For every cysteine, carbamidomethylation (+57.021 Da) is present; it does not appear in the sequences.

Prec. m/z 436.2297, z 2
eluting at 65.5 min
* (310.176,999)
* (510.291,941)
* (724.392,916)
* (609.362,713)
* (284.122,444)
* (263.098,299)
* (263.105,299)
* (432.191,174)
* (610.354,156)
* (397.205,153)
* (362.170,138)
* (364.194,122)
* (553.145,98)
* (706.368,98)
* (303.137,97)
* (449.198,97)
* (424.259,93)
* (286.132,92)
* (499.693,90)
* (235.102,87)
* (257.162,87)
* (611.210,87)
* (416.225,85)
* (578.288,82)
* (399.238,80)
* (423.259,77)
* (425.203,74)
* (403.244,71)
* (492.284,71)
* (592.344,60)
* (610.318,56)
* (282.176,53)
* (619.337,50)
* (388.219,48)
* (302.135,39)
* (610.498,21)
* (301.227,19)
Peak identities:
mz,ion
263.105,b2
284.122,int(DVS-H2O)
302.135,int(DVS)
310.176,y2
362.170,b3
423.259,y3
449.198,b4
492.284,y4-H2O
510.291,y4
592.344,y5-NH3
609.362,y5
706.368,y6-H2O
724.392,y6
Top candidate: FDVSLYK (prob. 98%)
Formula: C42H62N8O12 | Calculated monoisotopic mass: 870.4487 Da | Mass error: -4.4 ppm | Protein: SusC-like TonB-dependent receptor (Fjoh_0403, A5FMY7) | Residues: 760-766 | Neutral mass: 870.445 Da | Cleavage: one end was not made by the enzyme | Residues the ladder does not order: Y6-K7

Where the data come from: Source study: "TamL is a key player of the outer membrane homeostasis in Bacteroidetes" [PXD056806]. The sample analysed here came from Flavobacterium johnsoniae. The study asks what the TamA-like lipoprotein TamL does in the Bacteroidota Flavobacterium johnsoniae, using an IPTG-controlled TamL depletion strain. Cells were grown with IPTG (TamL expressed) or without it (TamL depleted), and outer membrane fractions and outer membrane vesicles were compared by label-free proteomics, with lipidomics and pull-downs as further analyses. Digestion protease: trypsin. Spectrometer: timsTOF Pro.